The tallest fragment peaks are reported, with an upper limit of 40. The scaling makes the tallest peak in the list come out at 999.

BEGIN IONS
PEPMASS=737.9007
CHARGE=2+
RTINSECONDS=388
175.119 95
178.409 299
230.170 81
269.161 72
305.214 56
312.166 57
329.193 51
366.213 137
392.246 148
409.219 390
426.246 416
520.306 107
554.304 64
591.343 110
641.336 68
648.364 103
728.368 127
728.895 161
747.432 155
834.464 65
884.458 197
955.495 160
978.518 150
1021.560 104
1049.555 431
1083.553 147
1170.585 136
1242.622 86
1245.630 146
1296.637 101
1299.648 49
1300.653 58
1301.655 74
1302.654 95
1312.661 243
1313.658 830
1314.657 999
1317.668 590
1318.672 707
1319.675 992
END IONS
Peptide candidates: {"[+304.2071]-SQAGVSSGAPPGR": 0.99}
Modifications: a TMTpro tag on the N-terminus
Formula: C55[13C]7H104N18[15N]2O21
Monoisotopic mass: 1473.7860 Da
Cleavages seen: 11 of 12
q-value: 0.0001
Protein match: Nuclear mitotic apparatus protein 1 (NUMA1, Q14980)
Position in protein: 1887-1899
Taxon: Homo sapiens
Measured neutral mass: 1473.787 Da
Order taken from the database: P11-G12
What each peak is: 1049.555: b9, 426.246: y4, 409.219: y4-NH3, 884.458: y10, 728.895: precursor-H2O++, 955.495: y11, 747.432: b5, 978.518: b8, 392.246: b1, 1083.553: y12, 728.368: y8, 591.343: b3, 520.306: b2, 1021.560: a9, 648.364: b4, 175.119: y1, 641.336: y7, 834.464: b6, 554.304: y6, 312.166: y3-NH3, 305.214: intact tag, 329.193: y3

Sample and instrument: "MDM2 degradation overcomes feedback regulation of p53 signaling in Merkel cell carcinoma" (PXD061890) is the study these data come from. Organism(s): Homo sapiens. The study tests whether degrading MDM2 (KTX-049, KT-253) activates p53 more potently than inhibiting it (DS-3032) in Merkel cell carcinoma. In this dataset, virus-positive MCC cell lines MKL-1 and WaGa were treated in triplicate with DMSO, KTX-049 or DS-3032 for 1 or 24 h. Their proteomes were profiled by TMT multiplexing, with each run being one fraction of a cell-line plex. Enzyme used for proteolysis: trypsin. The instrument was Orbitrap Fusion Lumos, and the fragmentation method was HCD.